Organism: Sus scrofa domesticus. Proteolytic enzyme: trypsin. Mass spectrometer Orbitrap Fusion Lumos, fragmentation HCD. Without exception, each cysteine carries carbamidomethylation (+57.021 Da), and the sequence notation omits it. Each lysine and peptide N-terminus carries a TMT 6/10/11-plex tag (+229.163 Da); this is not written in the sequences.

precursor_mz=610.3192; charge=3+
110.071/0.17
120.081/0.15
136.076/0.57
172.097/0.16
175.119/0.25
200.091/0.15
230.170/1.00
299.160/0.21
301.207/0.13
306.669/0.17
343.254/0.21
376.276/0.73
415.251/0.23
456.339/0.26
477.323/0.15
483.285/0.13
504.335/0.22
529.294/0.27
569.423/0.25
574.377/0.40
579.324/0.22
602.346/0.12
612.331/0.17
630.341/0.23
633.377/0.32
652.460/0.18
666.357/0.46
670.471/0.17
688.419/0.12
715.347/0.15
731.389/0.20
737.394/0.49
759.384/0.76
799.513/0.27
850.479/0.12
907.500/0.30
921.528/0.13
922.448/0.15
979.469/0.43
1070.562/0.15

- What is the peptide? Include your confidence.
  * ANNTEYGLASGVFTR (prob. 0.99)

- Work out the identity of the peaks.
  - imm(F), 120.081
- imm(Y), 136.076
- y1, 175.119
- whole tag, 230.170
- b1, 301.207
- b2, 415.251
- b3, 529.294
- y5, 579.324
- a4, 602.346
- b4-H2O, 612.331
- b4, 630.341
- y6, 666.357
- a5, 731.389
- y7, 737.394
- b5, 759.384
- y8, 850.479
- y9, 907.500
- b6, 922.448
- b7, 979.469
- y10, 1070.562

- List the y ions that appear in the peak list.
  y1, y5, y6, y7, y8, y9 and y10.

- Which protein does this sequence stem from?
  formyltetrahydrofolate dehydrogenase (A0A480RJA2), residues 848 to 862; number of other genes with the same peptide: 7.

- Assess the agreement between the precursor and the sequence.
  Theoretical m/z = 610.3179, thus error = +2.2 ppm.